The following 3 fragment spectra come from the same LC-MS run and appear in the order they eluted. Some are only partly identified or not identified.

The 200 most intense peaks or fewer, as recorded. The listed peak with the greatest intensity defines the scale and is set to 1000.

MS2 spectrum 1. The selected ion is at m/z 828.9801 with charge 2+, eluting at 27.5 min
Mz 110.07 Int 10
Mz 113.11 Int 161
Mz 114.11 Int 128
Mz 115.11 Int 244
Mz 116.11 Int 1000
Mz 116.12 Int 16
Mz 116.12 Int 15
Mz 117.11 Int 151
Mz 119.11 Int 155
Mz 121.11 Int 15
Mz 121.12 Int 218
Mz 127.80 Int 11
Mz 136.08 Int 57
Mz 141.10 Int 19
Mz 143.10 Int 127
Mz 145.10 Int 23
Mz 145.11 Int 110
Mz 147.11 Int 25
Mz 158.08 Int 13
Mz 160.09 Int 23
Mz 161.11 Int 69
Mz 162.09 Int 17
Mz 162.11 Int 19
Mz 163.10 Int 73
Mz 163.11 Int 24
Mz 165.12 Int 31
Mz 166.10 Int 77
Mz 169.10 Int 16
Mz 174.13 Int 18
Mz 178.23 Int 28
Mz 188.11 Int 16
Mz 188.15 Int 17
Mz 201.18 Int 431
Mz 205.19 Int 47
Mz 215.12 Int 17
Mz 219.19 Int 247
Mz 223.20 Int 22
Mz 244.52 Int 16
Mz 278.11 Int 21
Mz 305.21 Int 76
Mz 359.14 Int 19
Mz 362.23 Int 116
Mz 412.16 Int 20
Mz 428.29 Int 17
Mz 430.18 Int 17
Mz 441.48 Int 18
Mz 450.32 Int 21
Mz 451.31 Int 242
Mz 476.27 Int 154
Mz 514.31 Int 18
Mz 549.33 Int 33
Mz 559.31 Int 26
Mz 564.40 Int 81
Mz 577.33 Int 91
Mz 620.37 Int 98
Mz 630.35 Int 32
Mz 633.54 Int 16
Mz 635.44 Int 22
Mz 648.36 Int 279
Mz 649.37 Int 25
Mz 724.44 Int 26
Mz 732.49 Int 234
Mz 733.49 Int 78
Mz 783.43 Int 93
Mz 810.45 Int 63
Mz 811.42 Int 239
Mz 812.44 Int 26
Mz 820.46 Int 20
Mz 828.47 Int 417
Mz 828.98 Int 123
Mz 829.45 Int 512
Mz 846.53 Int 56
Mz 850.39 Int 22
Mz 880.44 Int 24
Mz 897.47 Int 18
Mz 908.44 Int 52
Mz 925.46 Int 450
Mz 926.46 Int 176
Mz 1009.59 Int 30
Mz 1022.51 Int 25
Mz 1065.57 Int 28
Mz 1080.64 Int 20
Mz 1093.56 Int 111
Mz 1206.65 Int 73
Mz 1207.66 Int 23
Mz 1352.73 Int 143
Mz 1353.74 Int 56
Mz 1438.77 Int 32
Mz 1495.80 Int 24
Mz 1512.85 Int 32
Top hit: [+304.2054]-GNTAYNPALK[+304.2054]
Reliability: almost certain
Formula: C60[13C]14H121N19[15N]2O21
Calculated mass: 1655.9456 Da
Error: +0.0 ppm
Assigned peaks: 113.11 reporter ion, 114.11 reporter ion, 115.11 reporter ion, 116.11 reporter ion, 116.12 reporter ion, 117.11 reporter ion, 119.11 reporter ion, 121.11 reporter ion, 121.12 reporter ion, 136.08 imm. Y, 141.10 int(PA-CO), 169.10 int(PA), 278.11 int(YN), 305.21 cleaved tag, 362.23 b1, 451.31 y1, 476.27 b2, 549.33 a3, 559.31 b3-H2O, 564.40 y2, 577.33 b3, 620.37 a4, 630.35 b4-H2O, 635.44 y3, 648.36 b4, 732.49 y4, 733.49 y4 iso1, 811.42 b5, 820.46 precursor-NH3++, 828.98 precursor++, 846.53 y5, 897.47 a6, 908.44 b6-NH3, 925.46 b6, 926.46 b6 iso1, 1009.59 y6, 1022.51 b7, 1080.64 y7, 1093.56 b8, 1206.65 b9, 1207.66 b9 iso1

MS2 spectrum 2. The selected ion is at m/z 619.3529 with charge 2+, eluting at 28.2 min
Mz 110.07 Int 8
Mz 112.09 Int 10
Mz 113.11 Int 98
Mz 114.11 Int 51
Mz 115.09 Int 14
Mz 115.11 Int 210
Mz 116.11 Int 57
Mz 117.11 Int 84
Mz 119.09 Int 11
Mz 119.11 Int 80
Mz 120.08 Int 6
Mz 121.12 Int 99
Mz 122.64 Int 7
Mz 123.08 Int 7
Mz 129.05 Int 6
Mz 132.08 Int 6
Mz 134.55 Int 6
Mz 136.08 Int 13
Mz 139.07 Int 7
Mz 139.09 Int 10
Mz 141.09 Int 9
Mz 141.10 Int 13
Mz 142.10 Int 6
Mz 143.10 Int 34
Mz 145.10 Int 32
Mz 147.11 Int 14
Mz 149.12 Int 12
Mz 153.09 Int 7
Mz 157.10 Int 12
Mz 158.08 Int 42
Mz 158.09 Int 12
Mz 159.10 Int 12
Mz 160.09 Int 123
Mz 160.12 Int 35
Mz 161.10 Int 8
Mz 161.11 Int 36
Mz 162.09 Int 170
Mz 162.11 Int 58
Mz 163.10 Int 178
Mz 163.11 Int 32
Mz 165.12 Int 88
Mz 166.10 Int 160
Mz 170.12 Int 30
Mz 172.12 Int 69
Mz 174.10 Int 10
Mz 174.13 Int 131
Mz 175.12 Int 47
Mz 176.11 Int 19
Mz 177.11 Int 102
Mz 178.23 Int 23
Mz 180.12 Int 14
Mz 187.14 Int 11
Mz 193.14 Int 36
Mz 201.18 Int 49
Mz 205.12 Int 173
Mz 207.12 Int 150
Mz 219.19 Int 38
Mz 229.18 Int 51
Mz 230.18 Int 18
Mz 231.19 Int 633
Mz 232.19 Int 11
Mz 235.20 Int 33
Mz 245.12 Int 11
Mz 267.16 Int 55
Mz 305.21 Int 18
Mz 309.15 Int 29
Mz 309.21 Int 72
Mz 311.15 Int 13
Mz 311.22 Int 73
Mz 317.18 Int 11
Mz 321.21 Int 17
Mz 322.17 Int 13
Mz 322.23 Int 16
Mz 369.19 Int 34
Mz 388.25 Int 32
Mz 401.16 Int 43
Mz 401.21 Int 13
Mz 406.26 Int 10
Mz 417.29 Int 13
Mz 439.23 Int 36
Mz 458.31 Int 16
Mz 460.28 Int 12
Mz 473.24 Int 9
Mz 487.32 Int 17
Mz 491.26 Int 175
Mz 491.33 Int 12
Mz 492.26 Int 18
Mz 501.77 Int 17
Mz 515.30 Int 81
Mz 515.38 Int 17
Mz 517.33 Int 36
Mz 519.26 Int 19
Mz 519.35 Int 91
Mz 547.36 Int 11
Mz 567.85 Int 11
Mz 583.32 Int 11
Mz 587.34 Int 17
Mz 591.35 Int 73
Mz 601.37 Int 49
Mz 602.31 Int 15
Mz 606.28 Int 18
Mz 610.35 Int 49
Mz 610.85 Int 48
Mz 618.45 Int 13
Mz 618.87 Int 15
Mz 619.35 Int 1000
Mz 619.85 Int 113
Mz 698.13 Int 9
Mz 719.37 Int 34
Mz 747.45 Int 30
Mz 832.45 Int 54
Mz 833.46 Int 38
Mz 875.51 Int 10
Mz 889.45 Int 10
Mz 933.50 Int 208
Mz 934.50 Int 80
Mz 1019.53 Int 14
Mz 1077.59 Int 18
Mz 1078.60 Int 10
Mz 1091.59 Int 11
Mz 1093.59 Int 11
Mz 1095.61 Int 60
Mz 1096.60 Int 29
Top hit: [+304.2054]-TLIDGATSR
Reliability: about even
Assigned peaks: 112.09 imm. R-NH3, 113.11 reporter ion, 114.11 reporter ion, 115.11 reporter ion, 116.11 reporter ion, 117.11 reporter ion, 119.11 reporter ion, 121.12 reporter ion, 158.09 y1-NH3, 175.12 y1, 245.12 y2-NH3, 305.21 cleaved tag, 406.26 b1, 473.24 y5-H2O, 491.26 y5, 492.26 y5 iso1, 519.35 b2, 606.28 y6, 610.35 precursor-H2O++, 610.85 precursor-H2O++ iso1, 719.37 y7, 747.45 b4, 832.45 y8, 833.46 y8 iso1, 875.51 b6

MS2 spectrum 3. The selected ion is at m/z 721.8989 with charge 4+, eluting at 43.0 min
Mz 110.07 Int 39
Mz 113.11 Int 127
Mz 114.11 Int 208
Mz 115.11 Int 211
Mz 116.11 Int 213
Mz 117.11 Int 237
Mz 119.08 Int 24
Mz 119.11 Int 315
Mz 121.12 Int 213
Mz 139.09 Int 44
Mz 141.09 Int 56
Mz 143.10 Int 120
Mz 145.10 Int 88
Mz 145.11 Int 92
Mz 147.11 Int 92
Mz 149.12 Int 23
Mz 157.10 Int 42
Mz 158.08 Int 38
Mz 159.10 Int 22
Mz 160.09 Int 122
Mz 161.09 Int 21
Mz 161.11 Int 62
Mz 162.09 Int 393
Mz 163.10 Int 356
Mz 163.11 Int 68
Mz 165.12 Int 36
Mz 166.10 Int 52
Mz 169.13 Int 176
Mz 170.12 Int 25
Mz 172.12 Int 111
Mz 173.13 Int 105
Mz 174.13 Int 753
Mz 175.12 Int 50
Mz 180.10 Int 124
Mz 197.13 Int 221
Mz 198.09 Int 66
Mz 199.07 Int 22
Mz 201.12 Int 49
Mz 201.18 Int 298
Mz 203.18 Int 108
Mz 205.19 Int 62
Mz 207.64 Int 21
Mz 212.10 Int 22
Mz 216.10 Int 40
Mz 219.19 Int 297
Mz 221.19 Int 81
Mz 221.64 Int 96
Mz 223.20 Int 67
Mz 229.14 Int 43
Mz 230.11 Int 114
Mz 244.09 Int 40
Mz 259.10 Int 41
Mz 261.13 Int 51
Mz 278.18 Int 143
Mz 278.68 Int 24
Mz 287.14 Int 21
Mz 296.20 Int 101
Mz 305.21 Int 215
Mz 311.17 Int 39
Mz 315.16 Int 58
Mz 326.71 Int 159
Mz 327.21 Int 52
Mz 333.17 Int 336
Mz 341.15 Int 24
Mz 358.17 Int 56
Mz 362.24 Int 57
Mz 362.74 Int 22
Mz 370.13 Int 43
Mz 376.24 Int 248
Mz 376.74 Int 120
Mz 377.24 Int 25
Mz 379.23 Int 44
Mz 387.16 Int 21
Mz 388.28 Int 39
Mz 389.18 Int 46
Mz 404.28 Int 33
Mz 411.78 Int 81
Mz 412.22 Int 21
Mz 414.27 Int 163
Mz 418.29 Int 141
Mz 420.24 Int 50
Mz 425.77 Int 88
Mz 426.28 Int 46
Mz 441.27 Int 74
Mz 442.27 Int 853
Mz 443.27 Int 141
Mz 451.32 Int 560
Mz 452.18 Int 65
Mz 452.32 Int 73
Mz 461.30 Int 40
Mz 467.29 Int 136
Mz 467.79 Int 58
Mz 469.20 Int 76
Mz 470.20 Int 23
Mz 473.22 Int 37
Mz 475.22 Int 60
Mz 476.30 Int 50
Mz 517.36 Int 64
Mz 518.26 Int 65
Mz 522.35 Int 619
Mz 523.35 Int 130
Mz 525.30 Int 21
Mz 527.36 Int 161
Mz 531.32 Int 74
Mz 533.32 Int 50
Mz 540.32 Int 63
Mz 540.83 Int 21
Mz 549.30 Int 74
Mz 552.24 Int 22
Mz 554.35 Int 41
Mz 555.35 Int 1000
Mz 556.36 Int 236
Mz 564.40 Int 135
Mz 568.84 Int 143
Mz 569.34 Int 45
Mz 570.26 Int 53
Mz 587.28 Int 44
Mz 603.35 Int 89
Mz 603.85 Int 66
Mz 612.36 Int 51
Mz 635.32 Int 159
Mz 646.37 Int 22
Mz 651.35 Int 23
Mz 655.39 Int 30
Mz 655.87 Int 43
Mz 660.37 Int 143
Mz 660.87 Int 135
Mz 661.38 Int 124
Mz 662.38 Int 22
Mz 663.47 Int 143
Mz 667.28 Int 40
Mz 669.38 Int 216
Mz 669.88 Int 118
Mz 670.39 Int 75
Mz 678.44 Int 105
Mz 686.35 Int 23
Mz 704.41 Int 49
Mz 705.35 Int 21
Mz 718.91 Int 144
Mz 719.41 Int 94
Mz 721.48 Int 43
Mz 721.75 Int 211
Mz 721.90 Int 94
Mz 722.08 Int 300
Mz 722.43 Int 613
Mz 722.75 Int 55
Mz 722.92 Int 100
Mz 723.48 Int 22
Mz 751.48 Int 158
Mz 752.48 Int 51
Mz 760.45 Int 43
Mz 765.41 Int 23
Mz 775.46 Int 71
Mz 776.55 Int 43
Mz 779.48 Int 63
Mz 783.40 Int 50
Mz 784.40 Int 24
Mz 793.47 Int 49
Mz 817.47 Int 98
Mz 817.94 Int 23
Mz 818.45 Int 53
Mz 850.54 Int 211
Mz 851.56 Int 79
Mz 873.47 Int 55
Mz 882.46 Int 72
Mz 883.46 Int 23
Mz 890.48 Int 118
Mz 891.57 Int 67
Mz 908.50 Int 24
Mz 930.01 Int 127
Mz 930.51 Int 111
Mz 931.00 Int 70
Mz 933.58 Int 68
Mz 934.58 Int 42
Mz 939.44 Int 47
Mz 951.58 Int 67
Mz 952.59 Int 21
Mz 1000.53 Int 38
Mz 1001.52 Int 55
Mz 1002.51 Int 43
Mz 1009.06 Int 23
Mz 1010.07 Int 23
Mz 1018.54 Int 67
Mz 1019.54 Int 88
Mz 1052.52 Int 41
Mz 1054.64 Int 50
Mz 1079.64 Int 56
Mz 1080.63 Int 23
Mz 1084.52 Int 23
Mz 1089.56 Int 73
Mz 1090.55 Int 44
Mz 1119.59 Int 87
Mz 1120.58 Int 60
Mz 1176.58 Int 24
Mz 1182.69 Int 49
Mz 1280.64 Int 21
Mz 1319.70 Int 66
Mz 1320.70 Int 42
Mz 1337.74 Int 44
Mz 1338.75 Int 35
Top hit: unknown

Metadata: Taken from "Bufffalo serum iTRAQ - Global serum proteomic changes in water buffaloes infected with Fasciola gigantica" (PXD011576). The sample derives from Bos taurus. The study examines how infection with the liver fluke Fasciola gigantica changes the serum proteome of water buffaloes, in search of diagnostic biomarkers. Infected and mock-infected buffaloes were sampled at 3, 42 and 70 days post-infection, and pooled serum samples were compared by iTRAQ 8-plex labelling. Selected proteins were then validated by PRM. Experimental condition: material: serum; extract: abundant protein depletion (ProteoMiner), tryptic peptides. Digest: trypsin. Measured on LTQ Orbitrap (HCD).